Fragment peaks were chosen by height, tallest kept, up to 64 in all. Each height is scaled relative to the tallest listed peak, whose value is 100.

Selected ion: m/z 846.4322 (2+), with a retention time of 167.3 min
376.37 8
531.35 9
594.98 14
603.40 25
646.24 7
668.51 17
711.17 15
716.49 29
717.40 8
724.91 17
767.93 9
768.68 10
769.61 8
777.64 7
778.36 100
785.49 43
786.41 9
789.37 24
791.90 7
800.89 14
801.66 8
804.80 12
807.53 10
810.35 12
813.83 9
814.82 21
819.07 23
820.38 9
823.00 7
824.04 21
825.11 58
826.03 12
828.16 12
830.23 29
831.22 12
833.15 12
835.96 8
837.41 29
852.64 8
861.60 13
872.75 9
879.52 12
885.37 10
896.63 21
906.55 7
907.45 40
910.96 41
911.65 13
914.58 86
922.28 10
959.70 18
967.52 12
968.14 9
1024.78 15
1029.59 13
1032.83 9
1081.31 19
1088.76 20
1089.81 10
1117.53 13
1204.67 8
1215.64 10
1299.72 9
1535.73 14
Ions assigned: b4 778.36 | y8 914.58 | y7 785.49 | b5 907.45 | prec-H2O 2+ 837.41 | y8-H2O 896.63 | y9 1029.59 | b7 1117.53 | a5 879.52 | y10 1215.64 | y7 isotope 786.41 | b9-H2O 1299.72 | b8 1204.67 | b3-NH3 646.24
Match: (tmt)-SC(cam)WDEPLSITVR (high, 99%)
Formula: C71[13C]4H119N18[15N]O23S | Calculated mass: 1690.8551 Da | Error: -3.1 ppm | Intensity explained: 35% | Bonds covered: 6 of 11 | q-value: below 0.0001 | Precursor neutral mass: 1690.850 Da

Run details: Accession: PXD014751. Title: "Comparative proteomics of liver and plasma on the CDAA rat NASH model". Taxon: Rattus norvegicus. Recorded for this sample: strain: Han Wistar (RjHan:WI); time: 12 weeks on diet; diet: CDAA and CSAA animals mixed in one TMT plex. For digestion, trypsin was used. Fragmentation: CID; instrument: Orbitrap Fusion Lumos. Fragments were measured at unit resolution, so match them within 0.5 m/z.